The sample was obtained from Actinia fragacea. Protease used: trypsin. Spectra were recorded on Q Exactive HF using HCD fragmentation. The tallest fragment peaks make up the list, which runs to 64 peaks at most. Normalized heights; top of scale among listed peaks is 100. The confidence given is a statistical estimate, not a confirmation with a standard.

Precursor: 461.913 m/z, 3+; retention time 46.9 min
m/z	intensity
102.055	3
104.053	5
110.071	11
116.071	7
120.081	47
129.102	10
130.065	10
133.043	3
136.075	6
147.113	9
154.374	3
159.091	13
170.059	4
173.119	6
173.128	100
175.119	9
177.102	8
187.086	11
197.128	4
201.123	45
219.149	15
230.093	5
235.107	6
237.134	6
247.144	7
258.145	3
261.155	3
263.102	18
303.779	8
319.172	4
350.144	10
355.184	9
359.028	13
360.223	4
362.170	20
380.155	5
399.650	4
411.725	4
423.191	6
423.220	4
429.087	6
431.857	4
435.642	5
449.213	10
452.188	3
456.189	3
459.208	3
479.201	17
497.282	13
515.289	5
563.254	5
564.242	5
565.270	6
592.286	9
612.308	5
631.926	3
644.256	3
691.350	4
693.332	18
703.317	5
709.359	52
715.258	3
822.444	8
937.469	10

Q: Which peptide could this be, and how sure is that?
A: SLVFDIPDHVNK
Match probability: 99%

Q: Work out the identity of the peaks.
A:
mz,ion
110.07,Imm-H
120.08,Imm-F
129.10,y1-H2O
147.11,y1
173.13,a2
201.12,b2
219.15,int VF-CO
235.11,int FD-CO
237.13,int HV
247.14,int VF
261.16,y2
263.10,int FD
350.14,int PDH
355.18,y6 2+
360.22,y3
362.17,int VFD
411.73,y7 2+
449.21,int PDHV
497.28,y4
563.25,int PDHVN
612.31,y5
691.35,y6-H2O
709.36,y6
822.44,y7
937.47,y8